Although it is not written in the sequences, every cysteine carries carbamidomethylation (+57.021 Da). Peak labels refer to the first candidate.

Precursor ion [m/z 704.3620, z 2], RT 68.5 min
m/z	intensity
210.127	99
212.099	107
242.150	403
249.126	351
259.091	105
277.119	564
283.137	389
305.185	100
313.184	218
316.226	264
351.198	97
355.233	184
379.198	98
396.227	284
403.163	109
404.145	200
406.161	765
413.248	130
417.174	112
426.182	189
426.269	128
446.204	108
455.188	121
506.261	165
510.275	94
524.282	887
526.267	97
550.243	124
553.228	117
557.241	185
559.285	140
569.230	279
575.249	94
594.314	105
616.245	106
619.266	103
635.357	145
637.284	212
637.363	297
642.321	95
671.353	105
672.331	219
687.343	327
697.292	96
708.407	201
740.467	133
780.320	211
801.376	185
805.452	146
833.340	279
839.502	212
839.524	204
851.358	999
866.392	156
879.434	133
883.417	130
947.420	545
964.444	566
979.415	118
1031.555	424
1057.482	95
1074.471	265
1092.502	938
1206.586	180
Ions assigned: {"y3 +IAL": 316.226, "y8": 839.502, "b2 +FE": 277.119, "b3 +E": 406.161, "b4 +Y": 569.230, "b6 +PN": 780.320, "b7 +A": 851.358, "b8 +L": 964.444, "b9 +Q": 1092.502, "y4-H2O": 426.269, "b7-H2O": 833.340, "b8-NH3": 947.420, "a2": 249.126, "internal-LQ": 242.150, "internal-EE": 259.091, "internal-LQI": 355.233, "internal-PNAL": 396.227, "internal-YPNA": 446.204, "internal-PNALQ": 524.282, "internal-PNALQI": 637.363}
Rank 1: FEEYPNALQIAL 99%
Chemical formula: C66H98N14O20
Monoisotopic mass: 1406.7082 Da
Share of listed intensity explained: 55%
Backbone bonds with an ion: 7 of 11
Protein match: 26S proteasome non-ATPase regulatory subunit 2 homolog A (RPN1A, Q9SIV2)
Measured neutral mass: 1406.709 Da
Peptide ends: one end was not made by the enzyme
Order not shown by the fragments: F1-E2, P5-N6, I10-L12

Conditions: Species of origin: Arabidopsis thaliana. Sample details: extract: IgG bead affinity purification, in-gel tryptic digest. Enzyme used for proteolysis: trypsin. Mass spectrometer used: maXis.